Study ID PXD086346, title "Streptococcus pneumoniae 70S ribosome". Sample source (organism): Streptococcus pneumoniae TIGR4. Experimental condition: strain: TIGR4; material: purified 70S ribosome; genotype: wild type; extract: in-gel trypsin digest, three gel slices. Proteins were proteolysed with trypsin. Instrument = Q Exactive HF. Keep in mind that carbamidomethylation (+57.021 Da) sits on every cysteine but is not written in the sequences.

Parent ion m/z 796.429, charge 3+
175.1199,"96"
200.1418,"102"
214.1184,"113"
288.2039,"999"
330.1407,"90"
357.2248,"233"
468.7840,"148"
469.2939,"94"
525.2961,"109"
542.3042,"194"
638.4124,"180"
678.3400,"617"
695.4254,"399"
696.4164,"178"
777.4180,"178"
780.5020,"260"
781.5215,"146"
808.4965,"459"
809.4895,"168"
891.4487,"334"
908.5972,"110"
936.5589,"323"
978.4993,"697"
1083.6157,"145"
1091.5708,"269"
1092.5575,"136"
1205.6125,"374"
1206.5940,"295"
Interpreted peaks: 175.1199 (y1), 214.1184 (internal-VN), 288.2039 (y2), 357.2248 (b3), 468.7840 (b9++), 542.3042 (b10++), 678.3400 (y6), 695.4254 (b7), 777.4180 (y7), 808.4965 (b8), 891.4487 (y8), 936.5589 (b9), 978.4993 (y9), 1083.6157 (b10), 1091.5708 (y10), 1205.6125 (y11)
Peptide: VTRPALGIQM[Oxidation]VNLSNVSTSDIR (0.99)
Mods: oxidation on M10
Monoisotopic mass: 2386.2638 Da
Backbone bonds with an ion: 13 of 21
Order not fixed by the main ion series: V1-R3, P4-G7, S17-D20